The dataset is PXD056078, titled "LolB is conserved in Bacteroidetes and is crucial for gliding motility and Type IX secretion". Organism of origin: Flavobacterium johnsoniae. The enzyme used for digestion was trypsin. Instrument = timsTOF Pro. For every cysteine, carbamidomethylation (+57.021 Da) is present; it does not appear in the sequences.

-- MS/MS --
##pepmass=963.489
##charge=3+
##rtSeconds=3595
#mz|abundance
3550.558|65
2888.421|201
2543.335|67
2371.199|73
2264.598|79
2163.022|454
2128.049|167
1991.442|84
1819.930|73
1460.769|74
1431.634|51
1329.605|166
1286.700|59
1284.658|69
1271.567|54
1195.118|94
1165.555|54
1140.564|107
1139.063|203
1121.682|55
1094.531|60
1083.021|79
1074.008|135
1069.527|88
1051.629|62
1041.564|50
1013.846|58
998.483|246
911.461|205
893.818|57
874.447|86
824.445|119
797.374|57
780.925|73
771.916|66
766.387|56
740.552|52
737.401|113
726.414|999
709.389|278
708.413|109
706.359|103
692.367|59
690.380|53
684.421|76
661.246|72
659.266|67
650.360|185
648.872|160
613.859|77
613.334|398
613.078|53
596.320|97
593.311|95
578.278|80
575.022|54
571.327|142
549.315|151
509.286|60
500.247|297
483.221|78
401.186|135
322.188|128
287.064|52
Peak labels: 726.414 b7+, 2163.022 y21+, 613.334 b6+, 500.247 b5+, 709.389 b7-NH3+, 998.483 y9+, 911.461 y8+, 650.360 y5+, 549.315 y4+, 571.327 int PAFLAA, 322.188 y2+, 737.401 y6+, 708.413 b7-H2O+, 1195.118 y23++, 1069.527 y10+, 483.221 b5-NH3+, 1819.930 b18+, 2371.199 y23-H2O+, 1271.567 y12+, 1041.564 b10+
Likeliest peptide: SNQAVLLPAFLAAYTGSDASSSSTNIFR
Probability correct: 90%
Other contenders: -
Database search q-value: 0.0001 | From protein: Protein involved in gliding motility SprA (SAMN05444388_101261, A0A1M5G5I4) | Location: 2146-2173 | Taxon: Flavobacterium johnsoniae